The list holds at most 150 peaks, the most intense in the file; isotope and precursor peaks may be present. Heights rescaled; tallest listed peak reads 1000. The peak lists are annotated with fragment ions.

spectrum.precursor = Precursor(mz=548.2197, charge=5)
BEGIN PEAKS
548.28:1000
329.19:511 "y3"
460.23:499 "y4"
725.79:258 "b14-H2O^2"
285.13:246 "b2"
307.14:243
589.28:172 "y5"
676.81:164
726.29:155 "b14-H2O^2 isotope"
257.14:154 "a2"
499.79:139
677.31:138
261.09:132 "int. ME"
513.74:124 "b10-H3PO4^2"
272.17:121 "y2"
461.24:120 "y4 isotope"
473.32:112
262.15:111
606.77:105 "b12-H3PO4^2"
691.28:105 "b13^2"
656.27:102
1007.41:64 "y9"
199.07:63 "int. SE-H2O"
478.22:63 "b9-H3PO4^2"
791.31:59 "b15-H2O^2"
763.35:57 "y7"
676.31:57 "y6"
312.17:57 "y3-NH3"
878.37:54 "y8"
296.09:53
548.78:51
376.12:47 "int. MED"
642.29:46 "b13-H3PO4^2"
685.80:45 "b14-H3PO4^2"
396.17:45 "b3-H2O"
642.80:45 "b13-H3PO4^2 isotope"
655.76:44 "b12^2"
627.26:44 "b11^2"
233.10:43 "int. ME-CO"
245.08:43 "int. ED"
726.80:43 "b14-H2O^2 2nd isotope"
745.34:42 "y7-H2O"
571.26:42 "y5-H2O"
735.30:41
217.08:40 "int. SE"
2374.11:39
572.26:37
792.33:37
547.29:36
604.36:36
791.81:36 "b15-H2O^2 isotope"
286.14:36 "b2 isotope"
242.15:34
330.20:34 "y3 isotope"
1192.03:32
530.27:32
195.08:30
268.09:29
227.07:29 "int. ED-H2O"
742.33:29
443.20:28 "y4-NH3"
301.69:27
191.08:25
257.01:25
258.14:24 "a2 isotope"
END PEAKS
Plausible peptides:
- HFES(+79.97)TGRASAEGASMMEDSSEMGPR (prob. 50%)
- HFESTGRAS(+79.97)AEGASMMEDSSEMGPR (prob. 35%)
- HFEST(+79.97)GRASAEGASMMEDSSEMGPR (prob. 15%)
Measured neutral mass: 2736.062 Da

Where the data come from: The sample was sourced from Xenopus tropicalis. The sample: material: whole embryo lysate, soluble fraction; genotype: mink1 crispant; treatment: Cas9 with mink1 sgRNA injection; time: stage 12. Measurements were performed with LTQ Orbitrap Elite as the instrument.